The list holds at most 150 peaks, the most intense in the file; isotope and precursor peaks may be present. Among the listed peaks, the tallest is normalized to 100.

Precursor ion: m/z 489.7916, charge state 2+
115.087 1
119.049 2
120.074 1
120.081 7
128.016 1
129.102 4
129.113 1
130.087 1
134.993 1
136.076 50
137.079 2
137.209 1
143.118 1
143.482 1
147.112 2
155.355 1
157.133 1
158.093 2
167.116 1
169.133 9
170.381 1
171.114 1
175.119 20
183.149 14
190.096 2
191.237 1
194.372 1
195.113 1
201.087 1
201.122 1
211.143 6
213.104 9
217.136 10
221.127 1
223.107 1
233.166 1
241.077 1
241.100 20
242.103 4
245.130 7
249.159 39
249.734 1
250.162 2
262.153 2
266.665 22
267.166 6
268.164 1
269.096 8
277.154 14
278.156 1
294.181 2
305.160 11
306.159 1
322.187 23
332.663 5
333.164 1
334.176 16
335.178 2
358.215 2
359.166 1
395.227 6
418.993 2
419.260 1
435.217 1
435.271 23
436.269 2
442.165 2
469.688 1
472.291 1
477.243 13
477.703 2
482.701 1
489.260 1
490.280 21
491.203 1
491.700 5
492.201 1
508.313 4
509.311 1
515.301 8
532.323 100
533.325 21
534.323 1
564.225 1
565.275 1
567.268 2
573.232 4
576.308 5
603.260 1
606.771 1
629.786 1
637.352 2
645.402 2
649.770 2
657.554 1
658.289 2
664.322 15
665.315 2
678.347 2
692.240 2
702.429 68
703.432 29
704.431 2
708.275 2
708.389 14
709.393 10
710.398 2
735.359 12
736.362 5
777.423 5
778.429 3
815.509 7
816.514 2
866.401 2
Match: YLGLPIFR
Probability: 0.99
Mods: none; Molecular formula: C49H75N11O10; Calculated monoisotopic mass: 977.5698 Da; Precursor mass error: -1.2 ppm; Explained intensity: 65%; Bonds covered: 7 of 7; Protein match: Splicing factor YJU2 (YJU2, Q9BW85)
Identified fragments:
120.08  F immonium
129.11  R immonium
136.08  Y immonium
137.08  Y immonium isotope
143.12  internal-LG-CO
158.09  y1-NH3
171.11  internal-LG
175.12  y1
183.15  internal-LP-CO
211.14  internal-LP
249.16  a2
250.16  a2 isotope
266.67  y4++
267.17  y4++ isotope
268.16  internal-GLP
277.15  b2
278.16  b2 isotope
305.16  y2-NH3
322.19  y2
334.18  b3
335.18  b3 isotope
358.22  internal-PIF
435.27  y3
515.30  y4-NH3
532.32  y4
533.33  y4 isotope
645.40  y5
702.43  y6
703.43  y6 isotope
704.43  y6 2nd isotope
815.51  y7
816.51  y7 isotope

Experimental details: Sample organism: Homo sapiens. Fragmentation = HCD.